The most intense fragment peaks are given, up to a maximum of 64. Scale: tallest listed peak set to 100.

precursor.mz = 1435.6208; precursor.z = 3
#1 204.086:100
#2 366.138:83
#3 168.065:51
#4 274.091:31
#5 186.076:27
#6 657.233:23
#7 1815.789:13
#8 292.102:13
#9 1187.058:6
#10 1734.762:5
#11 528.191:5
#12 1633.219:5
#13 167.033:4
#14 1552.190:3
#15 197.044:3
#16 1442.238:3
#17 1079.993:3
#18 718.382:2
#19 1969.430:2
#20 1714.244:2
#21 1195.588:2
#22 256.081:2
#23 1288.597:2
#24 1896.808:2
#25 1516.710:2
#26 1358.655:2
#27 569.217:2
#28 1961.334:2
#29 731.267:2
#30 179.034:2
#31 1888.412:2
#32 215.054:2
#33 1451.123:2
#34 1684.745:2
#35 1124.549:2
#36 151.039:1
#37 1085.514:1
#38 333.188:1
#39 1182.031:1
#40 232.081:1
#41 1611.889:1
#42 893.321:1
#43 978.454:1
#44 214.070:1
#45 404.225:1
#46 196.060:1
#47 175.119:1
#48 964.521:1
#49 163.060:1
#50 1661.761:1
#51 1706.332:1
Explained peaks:
y1 +R	175.119
y3 +TG	333.188
y4 +A	404.225
y7 +SNL	718.382
y9 +FV	964.521
y10 +C(+57.02)	1124.549
y11 +A	1195.588
y12 +Y	1358.655
y14 +GT	1516.710
y18++	978.454
HexNAc-2H2O oxonium	168.065
HexNAc-H2O oxonium	186.076
HexNAc oxonium	204.086
HexHexNAc oxonium	366.138
Hex2HexNAc oxonium	528.191
Y0++	1085.514
Y1++	1187.058
Y2++	1288.597
Proposed peptide: ITPNNNGTYAC(+57.02)FVSNLATGR, glycosylated (about 2134 Da of glycan, composition uncertain), taking the precursor as the M+1 isotope peak
Certainty: highly likely, 90%
Observed mass: 4303.841 Da

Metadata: Peptides were generated by digestion with trypsin. The data were collected using HCD fragmentation.